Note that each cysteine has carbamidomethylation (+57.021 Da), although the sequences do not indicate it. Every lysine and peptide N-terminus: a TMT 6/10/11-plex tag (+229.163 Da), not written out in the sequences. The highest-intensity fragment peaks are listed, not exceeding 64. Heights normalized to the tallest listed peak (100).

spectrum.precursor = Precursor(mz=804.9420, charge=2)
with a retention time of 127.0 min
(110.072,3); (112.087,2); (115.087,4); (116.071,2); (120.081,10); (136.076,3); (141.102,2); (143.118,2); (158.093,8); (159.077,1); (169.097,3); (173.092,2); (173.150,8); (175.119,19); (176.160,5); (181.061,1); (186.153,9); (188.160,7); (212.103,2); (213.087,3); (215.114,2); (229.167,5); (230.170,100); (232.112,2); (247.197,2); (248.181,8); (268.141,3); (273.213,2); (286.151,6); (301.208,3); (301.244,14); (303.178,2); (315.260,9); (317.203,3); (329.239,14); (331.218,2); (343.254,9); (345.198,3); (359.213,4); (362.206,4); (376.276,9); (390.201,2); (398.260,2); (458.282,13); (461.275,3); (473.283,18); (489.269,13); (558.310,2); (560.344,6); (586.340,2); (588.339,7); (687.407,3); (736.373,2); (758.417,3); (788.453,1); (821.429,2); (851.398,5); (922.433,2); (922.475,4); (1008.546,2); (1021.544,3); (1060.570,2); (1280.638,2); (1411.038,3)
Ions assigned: 175.12 (y(1) +R), 303.18 (y(3) +GA), 821.43 (y(9)), 922.48 (y(10) +T), 1021.54 (y(11) +V), 1280.64 (y(13) +CV), 329.24 (b(1) +V), 489.27 (b(2) +C), 588.34 (b(3) +V), 687.41 (b(4) +V), 788.45 (b(5) +T), 1060.57 (b(9)), 158.09 (y(1)-NH3), 286.15 (y(3)-NH3), 301.24 (a(1)), 461.28 (a(2)), 560.34 (a(3)), 112.09 (imm(R-NH3)), 120.08 (imm(F)), 230.17 (whole tag)
Peptide candidates:
  VCVVTGGTGFVGAR [0.99]
PTMs: only the fixed ones
Elemental formula: C67[13C]4H118N19[15N]O20S
Calculated mass: 1607.8657 Da
Share of listed intensity explained: 55%
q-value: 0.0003
From protein: 3-beta hydroxysteroid dehydrogenase/isomerase domain-containing protein (EMIHUDRAFT_253304, R1DAY9)
Taxon: Emiliania huxleyi
Observed mass: 1607.869 Da
Probably mixed in: IDYDDAVDGIQR (2+), giving 458.28 (b(2)), 473.28 (y(4)), 736.37 (b(4)), 758.42 (y(7)), 851.40 (b(5)), 922.43 (b(6))

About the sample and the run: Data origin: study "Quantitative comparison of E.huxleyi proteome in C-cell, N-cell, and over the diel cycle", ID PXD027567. Sample organism: Emiliania huxleyi. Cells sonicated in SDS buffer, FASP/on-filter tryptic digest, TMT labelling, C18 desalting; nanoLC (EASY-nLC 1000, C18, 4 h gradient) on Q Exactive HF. The digest was prepared with trypsin. Recorded with HCD fragmentation (instrument: Q Exactive HF).